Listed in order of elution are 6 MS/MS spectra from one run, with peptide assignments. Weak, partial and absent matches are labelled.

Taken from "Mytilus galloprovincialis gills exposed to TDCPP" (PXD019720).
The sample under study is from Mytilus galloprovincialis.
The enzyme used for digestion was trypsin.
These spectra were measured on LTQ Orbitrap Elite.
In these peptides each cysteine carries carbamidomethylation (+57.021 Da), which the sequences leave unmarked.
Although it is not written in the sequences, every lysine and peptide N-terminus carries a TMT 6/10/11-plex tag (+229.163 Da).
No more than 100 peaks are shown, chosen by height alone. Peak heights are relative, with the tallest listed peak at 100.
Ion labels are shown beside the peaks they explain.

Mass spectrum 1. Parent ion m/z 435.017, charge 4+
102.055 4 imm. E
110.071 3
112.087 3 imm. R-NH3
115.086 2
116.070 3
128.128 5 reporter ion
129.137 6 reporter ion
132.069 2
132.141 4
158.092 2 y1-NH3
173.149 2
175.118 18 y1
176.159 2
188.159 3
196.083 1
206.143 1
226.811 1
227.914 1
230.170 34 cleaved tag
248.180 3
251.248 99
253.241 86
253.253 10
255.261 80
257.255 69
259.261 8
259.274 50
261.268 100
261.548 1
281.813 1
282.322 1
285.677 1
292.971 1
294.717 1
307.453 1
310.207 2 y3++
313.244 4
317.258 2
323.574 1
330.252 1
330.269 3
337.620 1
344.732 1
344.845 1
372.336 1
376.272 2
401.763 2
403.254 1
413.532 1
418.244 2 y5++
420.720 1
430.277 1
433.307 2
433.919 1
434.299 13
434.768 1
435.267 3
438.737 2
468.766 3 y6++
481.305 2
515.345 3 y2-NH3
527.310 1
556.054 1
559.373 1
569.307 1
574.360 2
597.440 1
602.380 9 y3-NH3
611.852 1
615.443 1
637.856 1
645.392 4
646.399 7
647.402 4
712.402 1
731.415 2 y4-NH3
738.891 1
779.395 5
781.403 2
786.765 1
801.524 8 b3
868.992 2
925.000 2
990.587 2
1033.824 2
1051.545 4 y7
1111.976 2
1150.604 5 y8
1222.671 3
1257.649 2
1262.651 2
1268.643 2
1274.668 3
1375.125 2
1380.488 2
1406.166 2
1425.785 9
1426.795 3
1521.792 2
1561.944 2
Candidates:
  KVDTSESKR - very likely
Backbone bonds with an ion: 6 of 8
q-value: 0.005
Protein's organism: Mytilus galloprovincialis

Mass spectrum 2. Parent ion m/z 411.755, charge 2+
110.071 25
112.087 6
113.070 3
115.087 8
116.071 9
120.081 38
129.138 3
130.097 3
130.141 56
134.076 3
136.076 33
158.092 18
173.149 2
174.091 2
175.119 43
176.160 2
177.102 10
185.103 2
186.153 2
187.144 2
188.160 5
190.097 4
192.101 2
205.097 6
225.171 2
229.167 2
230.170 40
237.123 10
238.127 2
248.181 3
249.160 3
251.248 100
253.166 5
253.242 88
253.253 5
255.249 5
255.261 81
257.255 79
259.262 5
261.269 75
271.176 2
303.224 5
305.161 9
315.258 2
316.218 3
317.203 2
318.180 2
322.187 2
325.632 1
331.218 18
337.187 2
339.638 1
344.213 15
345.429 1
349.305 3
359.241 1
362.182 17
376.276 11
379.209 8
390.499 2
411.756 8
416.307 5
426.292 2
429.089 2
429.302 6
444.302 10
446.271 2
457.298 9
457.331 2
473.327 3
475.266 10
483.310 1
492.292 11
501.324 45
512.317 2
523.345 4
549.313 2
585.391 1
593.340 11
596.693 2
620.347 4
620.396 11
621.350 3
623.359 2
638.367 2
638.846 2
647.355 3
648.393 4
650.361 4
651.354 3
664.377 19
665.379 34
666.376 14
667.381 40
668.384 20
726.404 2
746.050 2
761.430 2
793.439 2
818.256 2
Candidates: no confident match

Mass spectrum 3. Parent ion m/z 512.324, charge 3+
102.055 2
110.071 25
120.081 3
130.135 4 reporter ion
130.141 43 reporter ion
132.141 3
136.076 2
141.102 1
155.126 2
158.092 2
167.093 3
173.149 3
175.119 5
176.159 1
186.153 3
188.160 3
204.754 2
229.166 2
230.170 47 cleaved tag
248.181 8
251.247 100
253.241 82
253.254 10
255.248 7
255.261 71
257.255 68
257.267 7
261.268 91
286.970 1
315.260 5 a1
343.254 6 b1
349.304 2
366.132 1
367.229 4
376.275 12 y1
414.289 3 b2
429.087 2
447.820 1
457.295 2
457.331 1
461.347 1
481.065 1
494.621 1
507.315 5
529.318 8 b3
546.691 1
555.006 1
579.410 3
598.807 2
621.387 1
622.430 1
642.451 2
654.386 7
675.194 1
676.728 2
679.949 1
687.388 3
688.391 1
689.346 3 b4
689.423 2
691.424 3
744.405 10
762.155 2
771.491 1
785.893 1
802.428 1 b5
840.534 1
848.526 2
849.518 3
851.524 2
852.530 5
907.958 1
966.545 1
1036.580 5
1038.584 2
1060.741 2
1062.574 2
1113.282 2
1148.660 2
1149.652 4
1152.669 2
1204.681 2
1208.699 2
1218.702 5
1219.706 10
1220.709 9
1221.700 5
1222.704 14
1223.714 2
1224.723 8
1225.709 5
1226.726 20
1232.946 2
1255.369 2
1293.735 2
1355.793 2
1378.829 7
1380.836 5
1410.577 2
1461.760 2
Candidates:
  LADCIKK - likely

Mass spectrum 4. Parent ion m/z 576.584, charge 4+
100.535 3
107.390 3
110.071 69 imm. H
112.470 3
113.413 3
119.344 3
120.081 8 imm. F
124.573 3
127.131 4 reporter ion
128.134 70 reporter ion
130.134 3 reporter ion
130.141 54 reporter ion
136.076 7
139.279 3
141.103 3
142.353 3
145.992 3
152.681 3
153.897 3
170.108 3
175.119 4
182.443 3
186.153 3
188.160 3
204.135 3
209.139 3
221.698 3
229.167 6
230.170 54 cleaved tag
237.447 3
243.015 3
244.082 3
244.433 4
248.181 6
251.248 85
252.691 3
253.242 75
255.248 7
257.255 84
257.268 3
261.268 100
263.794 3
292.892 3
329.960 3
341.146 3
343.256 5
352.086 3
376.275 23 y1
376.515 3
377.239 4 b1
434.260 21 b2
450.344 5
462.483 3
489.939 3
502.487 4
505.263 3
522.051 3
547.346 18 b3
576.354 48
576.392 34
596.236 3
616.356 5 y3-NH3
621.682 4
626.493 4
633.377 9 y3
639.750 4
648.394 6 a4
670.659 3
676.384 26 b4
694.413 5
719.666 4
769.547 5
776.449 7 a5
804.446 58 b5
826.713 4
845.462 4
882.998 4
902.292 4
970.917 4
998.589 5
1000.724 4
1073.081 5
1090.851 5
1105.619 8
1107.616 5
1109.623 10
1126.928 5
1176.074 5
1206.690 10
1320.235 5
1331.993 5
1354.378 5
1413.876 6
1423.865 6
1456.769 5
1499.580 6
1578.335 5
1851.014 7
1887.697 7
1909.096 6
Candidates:
  FGIEQHVCLKQEK - likely

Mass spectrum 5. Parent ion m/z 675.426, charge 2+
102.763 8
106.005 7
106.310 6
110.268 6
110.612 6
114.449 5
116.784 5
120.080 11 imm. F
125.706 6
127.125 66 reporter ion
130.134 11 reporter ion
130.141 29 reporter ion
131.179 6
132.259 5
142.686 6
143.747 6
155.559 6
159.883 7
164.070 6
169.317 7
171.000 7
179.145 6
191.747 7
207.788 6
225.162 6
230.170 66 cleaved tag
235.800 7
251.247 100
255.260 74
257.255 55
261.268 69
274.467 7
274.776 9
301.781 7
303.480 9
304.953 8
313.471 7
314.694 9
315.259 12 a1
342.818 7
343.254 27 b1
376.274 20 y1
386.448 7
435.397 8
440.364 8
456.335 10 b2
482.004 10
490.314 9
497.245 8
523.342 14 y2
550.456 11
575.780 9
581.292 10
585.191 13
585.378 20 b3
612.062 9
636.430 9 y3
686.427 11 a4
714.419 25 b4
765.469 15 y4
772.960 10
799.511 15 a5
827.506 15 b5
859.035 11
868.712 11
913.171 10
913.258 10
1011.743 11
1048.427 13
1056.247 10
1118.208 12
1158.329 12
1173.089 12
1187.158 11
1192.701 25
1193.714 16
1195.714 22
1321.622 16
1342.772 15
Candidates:
  LLEELFK - toss-up
  LLEEIFK - long shot
The sequence fits with Ile and with Leu.

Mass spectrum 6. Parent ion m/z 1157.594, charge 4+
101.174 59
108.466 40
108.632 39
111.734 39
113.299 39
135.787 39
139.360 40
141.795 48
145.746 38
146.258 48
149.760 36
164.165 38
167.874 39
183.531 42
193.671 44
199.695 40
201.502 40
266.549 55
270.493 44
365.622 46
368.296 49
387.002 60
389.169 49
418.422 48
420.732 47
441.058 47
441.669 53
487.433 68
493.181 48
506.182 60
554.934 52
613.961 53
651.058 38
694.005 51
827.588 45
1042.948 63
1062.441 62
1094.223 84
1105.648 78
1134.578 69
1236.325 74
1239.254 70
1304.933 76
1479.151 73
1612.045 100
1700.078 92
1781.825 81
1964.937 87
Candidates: no peptide assigned